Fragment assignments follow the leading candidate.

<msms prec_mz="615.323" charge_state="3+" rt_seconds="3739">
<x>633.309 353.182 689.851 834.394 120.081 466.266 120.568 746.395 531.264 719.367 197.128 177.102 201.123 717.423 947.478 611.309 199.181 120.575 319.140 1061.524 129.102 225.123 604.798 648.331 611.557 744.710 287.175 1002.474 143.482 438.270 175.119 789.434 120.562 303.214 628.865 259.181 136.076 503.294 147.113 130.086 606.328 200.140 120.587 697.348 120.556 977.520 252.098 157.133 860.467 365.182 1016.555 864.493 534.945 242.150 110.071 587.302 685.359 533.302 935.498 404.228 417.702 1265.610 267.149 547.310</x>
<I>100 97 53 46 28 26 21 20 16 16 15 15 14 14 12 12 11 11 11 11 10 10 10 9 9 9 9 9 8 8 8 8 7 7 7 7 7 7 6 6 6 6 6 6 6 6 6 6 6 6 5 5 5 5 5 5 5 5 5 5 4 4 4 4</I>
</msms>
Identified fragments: 175.119 (y1), 303.214 (y2), 533.302 (y4), 648.331 (y5), 719.367 (y6), 834.394 (y7), 417.702 (y7++), 947.478 (y8), 1061.524 (y9), 531.264 (y9++), 604.798 (y10++), 1265.610 (y11), 633.309 (y11++), 689.851 (y12++), 746.395 (y13++), 225.123 (b2), 353.182 (b3), 466.266 (b4), 197.128 (a2), 438.270 (a4), 242.150 (int(LQ)), 319.140 (int(GFN)), 120.081 (imm. F)
Likeliest peptide: [-17.0265]-QLQLLGFNIDADTEKR
Assignment confidence: 0.99
Elemental formula: C81H130N22O27 | Calculated mass: 1842.9476 Da | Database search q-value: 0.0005 | Organism: Caenorhabditis elegans | Neutral mass: 1842.947 Da

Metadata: Sample from Caenorhabditis elegans. Sample conditions: treatment: BS3 cross-linking; dose: 0.5 mM BS3; extract: in-gel trypsin digest of cross-linked bands. The proteins had been digested by trypsin. The mass spectrometer used for acquisition was Orbitrap Ascend.